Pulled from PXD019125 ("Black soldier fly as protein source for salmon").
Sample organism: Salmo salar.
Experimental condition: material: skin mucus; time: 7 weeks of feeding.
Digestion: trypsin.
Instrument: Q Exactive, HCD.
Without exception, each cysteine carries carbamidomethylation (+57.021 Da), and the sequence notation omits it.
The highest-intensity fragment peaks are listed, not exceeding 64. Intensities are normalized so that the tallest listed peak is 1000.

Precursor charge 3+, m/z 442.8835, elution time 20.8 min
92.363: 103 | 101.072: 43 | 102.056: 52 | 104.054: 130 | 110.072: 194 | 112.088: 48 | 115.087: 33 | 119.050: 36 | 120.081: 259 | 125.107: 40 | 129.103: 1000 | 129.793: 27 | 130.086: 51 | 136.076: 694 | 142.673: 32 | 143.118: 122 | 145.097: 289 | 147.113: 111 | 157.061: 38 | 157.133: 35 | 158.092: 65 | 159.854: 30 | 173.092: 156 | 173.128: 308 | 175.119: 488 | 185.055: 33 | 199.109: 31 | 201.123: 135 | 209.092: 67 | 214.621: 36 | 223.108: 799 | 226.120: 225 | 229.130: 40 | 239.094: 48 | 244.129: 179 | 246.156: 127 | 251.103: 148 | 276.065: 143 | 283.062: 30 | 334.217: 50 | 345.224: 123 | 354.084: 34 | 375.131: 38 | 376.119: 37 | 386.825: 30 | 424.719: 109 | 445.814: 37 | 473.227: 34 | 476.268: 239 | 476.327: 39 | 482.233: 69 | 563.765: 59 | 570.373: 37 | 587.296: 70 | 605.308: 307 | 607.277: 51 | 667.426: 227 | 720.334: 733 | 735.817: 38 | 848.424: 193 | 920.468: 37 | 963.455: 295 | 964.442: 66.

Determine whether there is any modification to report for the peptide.
No, nothing to report.

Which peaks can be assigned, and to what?
102.06 is E immonium, 104.05 is M immonium, 112.09 is R-NH3 immonium, 136.08 is Y immonium, 158.09 is y1-NH3, 173.13 is a2, 175.12 is y1, 201.12 is b2, 223.11 is SY-CO internal, 229.13 is y2-NH3, 244.13 is DK internal, 246.16 is y2, 251.10 is SY internal, 345.22 is y3, 376.12 is DEM internal, 424.72 is y7²⁺, 473.23 is y8-H2O²⁺, 476.27 is y4, 482.23 is y8²⁺, 563.77 is y9²⁺, 587.30 is y5-H2O, 605.31 is y5, 607.28 is y10²⁺, 720.33 is y6, 848.42 is y7, 963.46 is y8

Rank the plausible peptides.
{"LSYDKDEMVAR": "almost certain"}

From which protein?
Transaldolase (LOC106587773, A0ABM3E089), residues 112 to 122; number of other genes with the same peptide: 1.

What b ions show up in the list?
b2.